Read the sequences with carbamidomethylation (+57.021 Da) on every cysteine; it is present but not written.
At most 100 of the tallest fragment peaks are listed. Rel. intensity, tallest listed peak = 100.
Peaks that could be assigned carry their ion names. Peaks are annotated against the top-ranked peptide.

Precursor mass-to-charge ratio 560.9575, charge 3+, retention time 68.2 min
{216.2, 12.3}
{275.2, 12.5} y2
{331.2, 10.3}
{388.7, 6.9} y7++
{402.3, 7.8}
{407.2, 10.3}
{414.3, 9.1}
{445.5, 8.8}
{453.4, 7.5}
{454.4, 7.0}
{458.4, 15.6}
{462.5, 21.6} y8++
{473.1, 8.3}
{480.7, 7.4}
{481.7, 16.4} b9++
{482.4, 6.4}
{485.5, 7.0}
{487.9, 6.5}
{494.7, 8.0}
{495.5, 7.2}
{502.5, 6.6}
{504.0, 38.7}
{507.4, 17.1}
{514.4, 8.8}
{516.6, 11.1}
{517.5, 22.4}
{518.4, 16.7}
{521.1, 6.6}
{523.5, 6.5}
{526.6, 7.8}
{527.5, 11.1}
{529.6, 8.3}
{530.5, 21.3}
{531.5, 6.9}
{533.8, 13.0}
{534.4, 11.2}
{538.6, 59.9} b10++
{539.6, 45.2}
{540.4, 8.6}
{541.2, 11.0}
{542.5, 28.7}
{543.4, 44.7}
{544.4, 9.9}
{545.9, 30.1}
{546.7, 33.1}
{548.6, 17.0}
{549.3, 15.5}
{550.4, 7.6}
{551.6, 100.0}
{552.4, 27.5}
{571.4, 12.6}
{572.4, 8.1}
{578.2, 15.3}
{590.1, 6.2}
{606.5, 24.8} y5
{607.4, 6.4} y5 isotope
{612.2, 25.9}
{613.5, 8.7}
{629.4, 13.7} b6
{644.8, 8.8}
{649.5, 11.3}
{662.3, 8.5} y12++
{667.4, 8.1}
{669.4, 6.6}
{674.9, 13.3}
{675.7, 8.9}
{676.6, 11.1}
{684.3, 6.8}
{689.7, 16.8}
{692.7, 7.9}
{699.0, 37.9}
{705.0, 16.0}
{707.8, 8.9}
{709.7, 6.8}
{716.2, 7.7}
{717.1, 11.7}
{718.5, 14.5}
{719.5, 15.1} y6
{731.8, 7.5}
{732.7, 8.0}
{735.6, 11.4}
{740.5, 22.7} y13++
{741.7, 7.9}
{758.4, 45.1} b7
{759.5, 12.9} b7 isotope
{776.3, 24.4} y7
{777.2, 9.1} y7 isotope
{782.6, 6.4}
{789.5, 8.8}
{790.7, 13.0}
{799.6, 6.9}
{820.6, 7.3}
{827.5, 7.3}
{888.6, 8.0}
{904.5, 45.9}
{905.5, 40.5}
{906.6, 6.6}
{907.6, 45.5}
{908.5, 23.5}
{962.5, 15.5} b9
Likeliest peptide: (carb)-TGRSLAEFGLSEDKK
Certainty: 70%
Alternatives: -
Measured neutral mass: 1679.851 Da

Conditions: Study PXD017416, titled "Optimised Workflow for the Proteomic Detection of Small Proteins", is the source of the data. The sample was taken from Bacillus subtilis subsp. subtilis str. 168. The sample: strain: 168 trp+; material: cells; extract: Lys-C digest; method: LTQ Orbitrap Elite, CID. How were the ions fragmented? By CID. MS2 resolution: low (0.5 m/z tolerance).